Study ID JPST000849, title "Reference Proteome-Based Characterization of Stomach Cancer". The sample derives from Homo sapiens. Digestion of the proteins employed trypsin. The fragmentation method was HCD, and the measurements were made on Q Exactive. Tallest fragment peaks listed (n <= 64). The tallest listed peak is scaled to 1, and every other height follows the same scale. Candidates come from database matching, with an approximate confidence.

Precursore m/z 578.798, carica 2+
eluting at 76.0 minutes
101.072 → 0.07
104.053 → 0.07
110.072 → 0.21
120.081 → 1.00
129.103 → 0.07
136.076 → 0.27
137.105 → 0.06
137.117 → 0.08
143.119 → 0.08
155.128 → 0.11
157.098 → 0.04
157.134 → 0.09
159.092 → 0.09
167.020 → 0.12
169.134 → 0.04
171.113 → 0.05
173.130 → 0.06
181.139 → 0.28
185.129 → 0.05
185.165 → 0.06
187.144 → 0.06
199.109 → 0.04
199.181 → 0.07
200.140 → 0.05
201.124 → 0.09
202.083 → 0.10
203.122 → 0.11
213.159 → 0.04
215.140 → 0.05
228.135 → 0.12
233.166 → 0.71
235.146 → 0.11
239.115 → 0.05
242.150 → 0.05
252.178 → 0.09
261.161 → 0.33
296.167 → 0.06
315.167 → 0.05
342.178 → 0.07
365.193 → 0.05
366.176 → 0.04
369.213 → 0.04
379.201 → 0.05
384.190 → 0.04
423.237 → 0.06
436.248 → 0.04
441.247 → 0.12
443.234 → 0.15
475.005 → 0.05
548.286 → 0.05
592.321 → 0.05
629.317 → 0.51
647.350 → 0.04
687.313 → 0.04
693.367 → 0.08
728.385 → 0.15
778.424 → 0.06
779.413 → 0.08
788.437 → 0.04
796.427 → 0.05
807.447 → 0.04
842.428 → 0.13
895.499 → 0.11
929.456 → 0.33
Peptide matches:
#1 GGISNVWFDR[+6.0201] | near certain
Explained intensity: 38%; Bonds covered: 7 of 9; Organism: Homo sapiens
Ions assigned:
  181.139 y1 +R[+6.0201]
  296.167 y2 +D
  443.234 y3 +F
  629.317 y4 +W
  728.385 y5 +V
  842.428 y6 +N
  929.456 y7 +S
  228.135 b3 +GGI
  315.167 b4 +S
  200.140 a3
  120.081 Imm-F
  159.092 Imm-W